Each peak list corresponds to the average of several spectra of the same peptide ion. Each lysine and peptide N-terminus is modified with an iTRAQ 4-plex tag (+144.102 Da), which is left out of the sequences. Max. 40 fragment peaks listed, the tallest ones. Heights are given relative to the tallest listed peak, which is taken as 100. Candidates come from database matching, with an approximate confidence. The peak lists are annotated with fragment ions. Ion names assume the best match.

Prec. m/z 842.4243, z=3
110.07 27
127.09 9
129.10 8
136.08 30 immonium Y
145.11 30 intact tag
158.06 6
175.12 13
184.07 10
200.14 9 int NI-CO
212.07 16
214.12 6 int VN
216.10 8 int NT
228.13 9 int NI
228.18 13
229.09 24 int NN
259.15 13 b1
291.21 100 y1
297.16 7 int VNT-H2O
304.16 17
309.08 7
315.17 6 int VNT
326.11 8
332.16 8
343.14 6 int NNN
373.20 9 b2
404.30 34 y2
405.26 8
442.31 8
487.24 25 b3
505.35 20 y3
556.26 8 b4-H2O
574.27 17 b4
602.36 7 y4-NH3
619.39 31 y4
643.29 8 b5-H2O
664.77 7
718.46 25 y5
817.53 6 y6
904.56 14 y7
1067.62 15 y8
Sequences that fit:
1) NNNSSNNNNNNIYSVVNTLK (99%)
Monoisotopic mass: 2524.2510 Da; Bonds covered: 12 of 19; Residues the ladder does not order: S5-I12

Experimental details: Sample: Plasmodium falciparum. Fragmentation by HCD.